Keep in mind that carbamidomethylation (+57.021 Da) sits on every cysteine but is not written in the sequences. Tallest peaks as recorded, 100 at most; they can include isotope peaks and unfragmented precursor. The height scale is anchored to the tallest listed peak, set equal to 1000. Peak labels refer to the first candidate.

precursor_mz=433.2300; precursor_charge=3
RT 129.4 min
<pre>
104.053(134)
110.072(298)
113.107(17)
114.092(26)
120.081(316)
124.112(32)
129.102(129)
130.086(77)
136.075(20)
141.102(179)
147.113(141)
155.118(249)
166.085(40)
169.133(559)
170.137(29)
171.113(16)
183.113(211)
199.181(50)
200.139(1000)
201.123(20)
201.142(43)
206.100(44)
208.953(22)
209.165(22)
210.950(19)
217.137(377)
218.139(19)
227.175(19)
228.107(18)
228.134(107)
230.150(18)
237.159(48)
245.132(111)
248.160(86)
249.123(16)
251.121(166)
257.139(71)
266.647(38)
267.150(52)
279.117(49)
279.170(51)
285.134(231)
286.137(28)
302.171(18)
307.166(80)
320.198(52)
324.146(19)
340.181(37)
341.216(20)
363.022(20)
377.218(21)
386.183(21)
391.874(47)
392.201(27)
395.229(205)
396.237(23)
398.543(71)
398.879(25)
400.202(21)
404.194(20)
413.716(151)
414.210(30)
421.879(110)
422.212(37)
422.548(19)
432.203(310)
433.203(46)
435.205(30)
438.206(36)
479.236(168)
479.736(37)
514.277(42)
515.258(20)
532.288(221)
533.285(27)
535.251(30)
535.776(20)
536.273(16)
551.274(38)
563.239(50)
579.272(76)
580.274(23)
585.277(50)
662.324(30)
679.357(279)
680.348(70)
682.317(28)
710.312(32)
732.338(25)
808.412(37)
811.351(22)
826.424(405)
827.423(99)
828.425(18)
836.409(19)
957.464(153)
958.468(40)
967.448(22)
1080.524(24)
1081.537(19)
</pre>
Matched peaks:
* 147.11 = y1 +K
* 248.16 = y2 +T
* 395.23 = y3 +F
* 532.29 = y4 +H
* 266.65 = y4(2+)
* 679.36 = y5 +F
* 340.18 = y5(2+)
* 826.42 = y6 +F
* 413.72 = y6(2+)
* 957.46 = y7 +M
* 479.24 = y7(2+)
* 535.78 = y8(2+) +L
* 228.13 = b2 +NI
* 341.22 = b3 +L
* 129.10 = y1-H2O
* 130.09 = y1-NH3
* 230.15 = y2-H2O
* 377.22 = y3-H2O
* 514.28 = y4-H2O
* 515.26 = y4-NH3
* 662.32 = y5-NH3
* 808.41 = y6-H2O
* 200.14 = a2
* 199.18 = internal-IL-CO
* 217.14 = internal-LM-CO
* 227.18 = internal-IL
* 245.13 = internal-LM
* 249.12 = internal-FT
* 251.12 = internal-MF-CO
* 257.14 = internal-FH-CO
* 279.12 = internal-MF
* 285.13 = internal-FH
* 386.18 = internal-HFT
* 392.20 = internal-LMF
* 432.20 = internal-FFH
* 563.24 = internal-MFFH
* 579.27 = internal-FFHF
* 104.05 = immonium M
* 110.07 = immonium H
* 120.08 = immonium F
* 201.14 = a2 iso1
* 218.14 = internal-LM-CO iso1
* 286.14 = internal-FH iso1
* 433.20 = internal-FFH iso1
* 479.74 = y7(2+) iso1
* 536.27 = y8(2+) iso1
* 580.27 = internal-FFHF iso1
* 827.42 = y6 iso1
* 828.43 = y6 iso2
* 958.47 = y7 iso1
Ranked matches:
1) NILMFFHFTK: 99%
Modifications: none; Monoisotopic mass: 1296.6689 Da; Error: -0.6 ppm; Source protein: UDP-glucuronosyltransferase 3A1 (Ugt3a1, Q3UP75); Residues: 203-212; Organism: Mus musculus; Residues whose order the peaks leave open: N1-I2

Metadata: The sample comes from Mus musculus. The sample: genotype: wild type; material: kidney; extract: integral membrane fraction (carbonate-extracted); time: adult. The peptides result from digestion with trypsin.